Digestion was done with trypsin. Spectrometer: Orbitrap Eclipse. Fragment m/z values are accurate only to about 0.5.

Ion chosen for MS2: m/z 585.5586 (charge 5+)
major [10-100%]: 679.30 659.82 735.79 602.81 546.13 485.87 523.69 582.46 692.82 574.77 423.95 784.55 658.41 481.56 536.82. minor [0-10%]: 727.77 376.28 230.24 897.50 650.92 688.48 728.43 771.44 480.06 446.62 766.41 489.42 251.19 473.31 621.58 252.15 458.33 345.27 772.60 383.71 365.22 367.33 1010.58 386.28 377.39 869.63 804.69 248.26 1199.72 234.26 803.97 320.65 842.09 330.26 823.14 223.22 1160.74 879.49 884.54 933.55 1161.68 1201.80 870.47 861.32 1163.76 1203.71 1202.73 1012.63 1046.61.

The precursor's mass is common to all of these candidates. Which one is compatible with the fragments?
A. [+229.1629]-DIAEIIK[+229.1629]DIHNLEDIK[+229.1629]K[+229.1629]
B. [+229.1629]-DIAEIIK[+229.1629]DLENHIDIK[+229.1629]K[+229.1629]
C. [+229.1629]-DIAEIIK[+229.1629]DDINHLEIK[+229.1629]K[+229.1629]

Best fit: A

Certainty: near certain
Identified fragments:
* 345.27 = b1
* 367.33 = y2^2
* 376.28 = y1
* 377.39 = y1 M+1
* 423.95 = y3^2
* 458.33 = b2
* 481.56 = y4^2
* 485.87 = y8^3
* 523.69 = y9^3
* 546.13 = y5^2
* 574.77 = b11^3
* 602.81 = y6^2
* 621.58 = b7^2
* 658.41 = b4
* 659.82 = y7^2
* 679.30 = b8^2
* 727.77 = y8^2
* 735.79 = b9^2
* 771.44 = b5
* 772.60 = b5 M+1
* 784.55 = y9^2